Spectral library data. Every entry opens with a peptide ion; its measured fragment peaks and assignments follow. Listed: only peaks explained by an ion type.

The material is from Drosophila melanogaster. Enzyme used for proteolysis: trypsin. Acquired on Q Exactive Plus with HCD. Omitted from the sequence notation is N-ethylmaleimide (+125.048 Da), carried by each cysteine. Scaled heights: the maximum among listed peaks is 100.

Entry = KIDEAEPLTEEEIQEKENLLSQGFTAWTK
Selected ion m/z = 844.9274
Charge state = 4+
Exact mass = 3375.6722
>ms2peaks
    248.160(16) (y2)
    259.092(7) (internal EE)
    434.243(17) (y3)
    460.734(10) (y8-H2O(2+))
    505.277(13) (y4)
    513.257(9) (y9(2+))
    557.294(10) (b5)
    606.325(19) (y5)
    628.309(7) (b11(2+))
    686.335(54) (b6)
    692.828(13) (b12(2+))
    699.319(7) (internal PLTEEE)
    747.037(20) (b19(3+))
    753.394(25) (y6)
    810.415(83) (y7)
    896.475(22) (b8)
    921.447(13) (y8-NH3)
    931.970(8) (y16-NH3(2+))
    932.472(11) (y16-NH3(2+) 13C)
    938.472(26) (y8)
    940.479(10) (y16(2+))
    997.022(8) (y17(2+))
    997.524(21) (b9)
    1006.489(13) (b17(2+))
    1025.505(100) (y9)
    1054.999(8) (b18-NH3(2+))
    1063.510(67) (b18(2+))
    1111.549(11) (b19-NH3(2+))
    1120.052(54) (b19(2+))
    1126.564(17) (b10)
    1138.591(19) (y10)
    1176.597(10) (b20(2+))
    1255.604(11) (b11)
    1384.647(20) (b12)
    1497.731(8) (b13)
    1498.736(8) (b13 13C)
    1625.784(6) (b14)
    1754.838(8) (b15)
$$$$
Conf.: 0.99

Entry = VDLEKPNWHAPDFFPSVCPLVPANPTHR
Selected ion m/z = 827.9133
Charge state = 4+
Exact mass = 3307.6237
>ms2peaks
    283.140(2) (internal PAN)
    310.213(4) (internal PLV)
    396.709(21) (y7(2+))
    439.201(5) (internal CPL)
    446.242(3) (y8(2+))
    457.230(3) (b4)
    510.279(7) (y4)
    512.216(2) (internal PSVC)
    538.270(2) (internal VCPL)
    551.312(2) (y10(2+))
    560.282(3) (b9(2+))
    595.803(3) (b10(2+))
    624.322(6) (y5)
    665.341(2) (y11(2+))
    695.360(3) (y6)
    722.352(2) (internal PSVCPL)
    775.379(6) (b13(2+))
    792.412(100) (y7)
    848.910(18) (b14(2+))
    891.481(9) (y8)
    931.946(11) (b16-H2O(2+))
    940.951(7) (b16(2+))
    981.481(10) (b17-H2O(2+))
    990.487(16) (b17(2+))
    1004.562(3) (y9)
    1060.028(2) (y18(2+))
    1095.510(2) (b18-H2O(2+))
    1101.619(16) (y10)
    1104.516(19) (b18(2+))
    1119.555(2) (b9)
    1190.597(4) (b10)
    1209.584(6) (b20(2+))
    1329.681(2) (y11)
    1696.817(4) (b14)
$$$$
Conf.: 0.99

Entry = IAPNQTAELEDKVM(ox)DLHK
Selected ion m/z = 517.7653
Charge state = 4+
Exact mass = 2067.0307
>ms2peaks
    147.113(25) (y1)
    157.134(74) (a2)
    185.129(60) (b2)
    284.172(21) (y2)
    340.162(39) (internal PNQ)
    397.255(16) (y3)
    441.211(16) (internal PNQT)
    443.745(13) (y7(2+))
    501.258(22) (y8(2+))
    556.774(43) (y9-H2O(2+))
    565.780(22) (y9(2+))
    607.315(24) (b6-H2O)
    622.323(45) (y10(2+))
    628.643(44) (y16(3+))
    641.288(14) (internal PNQTAE)
    677.839(32) (y11-H2O(2+))
    686.843(51) (y11(2+))
    690.361(16) (y12-CH4SO(2+))
    722.361(48) (y12(2+))
    740.373(100) (y6-H2O)
    758.388(19) (y6)
    772.885(28) (y13(2+))
    893.932(15) (y15(2+))
    1001.511(14) (y8)
$$$$
Conf.: 0.99